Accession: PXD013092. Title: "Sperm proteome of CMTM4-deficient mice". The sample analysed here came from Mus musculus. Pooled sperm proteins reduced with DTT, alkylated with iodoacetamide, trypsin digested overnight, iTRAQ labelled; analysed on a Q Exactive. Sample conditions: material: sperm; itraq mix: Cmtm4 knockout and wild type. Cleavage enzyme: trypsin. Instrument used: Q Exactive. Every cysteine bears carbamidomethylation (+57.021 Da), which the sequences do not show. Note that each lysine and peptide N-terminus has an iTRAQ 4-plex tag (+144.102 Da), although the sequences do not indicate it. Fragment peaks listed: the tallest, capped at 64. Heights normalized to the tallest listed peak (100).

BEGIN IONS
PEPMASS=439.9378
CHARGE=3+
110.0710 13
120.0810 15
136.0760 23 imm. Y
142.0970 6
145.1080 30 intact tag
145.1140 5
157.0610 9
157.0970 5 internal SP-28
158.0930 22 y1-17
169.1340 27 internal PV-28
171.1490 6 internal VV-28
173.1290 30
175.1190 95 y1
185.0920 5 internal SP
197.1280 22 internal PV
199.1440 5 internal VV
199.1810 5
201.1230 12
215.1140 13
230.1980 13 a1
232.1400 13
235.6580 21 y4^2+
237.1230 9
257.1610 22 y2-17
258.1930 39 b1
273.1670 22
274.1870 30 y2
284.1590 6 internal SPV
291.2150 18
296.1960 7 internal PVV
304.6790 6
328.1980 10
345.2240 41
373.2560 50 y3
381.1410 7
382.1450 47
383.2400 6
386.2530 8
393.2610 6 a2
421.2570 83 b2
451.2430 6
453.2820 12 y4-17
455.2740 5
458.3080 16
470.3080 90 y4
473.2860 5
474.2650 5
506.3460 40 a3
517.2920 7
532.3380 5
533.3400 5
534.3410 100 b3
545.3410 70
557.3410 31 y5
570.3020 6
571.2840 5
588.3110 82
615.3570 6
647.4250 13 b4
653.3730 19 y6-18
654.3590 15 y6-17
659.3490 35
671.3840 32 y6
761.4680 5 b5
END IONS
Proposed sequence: LYLINSPVVR
Certainty: 99%
Runners-up: nothing close
Elemental formula: C59[13C]3H104N15[15N]O15
Calculated mass: 1316.7938 Da
Mass error: -1.7 ppm
Matched intensity: 61%
Cleavages seen: 9 of 9
Species: Mus musculus
Neutral mass: 1316.792 Da
Order not fixed by the main ion series: none